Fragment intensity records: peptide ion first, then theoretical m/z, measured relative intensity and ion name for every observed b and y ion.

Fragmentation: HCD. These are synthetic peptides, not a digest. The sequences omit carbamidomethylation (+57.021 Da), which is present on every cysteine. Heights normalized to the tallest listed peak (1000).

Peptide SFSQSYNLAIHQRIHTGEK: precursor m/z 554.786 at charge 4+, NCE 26
883.97 | 1000 [y15(2+)]; 840.45 | 231 [y14(2+)]; 758.92 | 325 [y13(2+)]; 710.37 | 44 [y18(3+)]; 701.90 | 129 [y12(2+)]; 661.34 | 807 [y17(3+)]
645.36 | 294 [y11(2+)]; 632.33 | 94 [y16(3+)]; 609.84 | 134 [y10(2+)]; 589.65 | 312 [y15(3+)]; 560.64 | 76 [y14(3+)]; 553.30 | 136 [y9(2+)]
430.57 | 25 [y11(3+)]; 235.11 | 317 [b2]; 147.11 | 40 [y1]

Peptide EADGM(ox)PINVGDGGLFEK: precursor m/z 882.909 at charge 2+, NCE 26
1449.70 | 12 [y14]; 1392.68 | 14 [y13]; 1245.65 | 1000 [y12]; 1148.59 | 39 [y11]; 1035.51 | 411 [y10]; 943.42 | 59 [b9]
921.47 | 174 [y9]; 844.35 | 31 [b8]; 822.40 | 517 [y8]; 782.87 | 12 [y15(2+)]; 765.38 | 58 [y7]; 730.31 | 71 [b7]
696.85 | 45 [y13(2+)]; 650.35 | 187 [y6]; 623.33 | 201 [y12(2+)]; 593.33 | 17 [y5]; 536.31 | 19 [y4]; 520.17 | 359 [b5]
423.22 | 104 [y3]; 373.14 | 66 [b4]; 316.11 | 23 [b3]; 276.16 | 42 [y2]; 147.11 | 45 [y1]

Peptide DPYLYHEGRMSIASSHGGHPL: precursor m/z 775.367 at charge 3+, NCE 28
1056.51 | 229 [y19(2+)]; 1048.47 | 253 [b19(2+)]; 974.98 | 327 [y18(2+)]; 918.43 | 1000 [y17(2+)]; 862.42 | 125 [y9]; 836.90 | 442 [y16(2+)]
810.88 | 95 [b14(2+)]; 768.37 | 144 [y15(2+)]; 767.36 | 101 [b13(2+)]; 704.35 | 160 [y7]; 703.85 | 255 [y14(2+)]; 652.30 | 224 [b5]
617.32 | 88 [y6]; 489.23 | 205 [b4]; 480.26 | 74 [y5]; 376.15 | 387 [b3]; 229.15 | 971 [y2]; 213.09 | 139 [b2]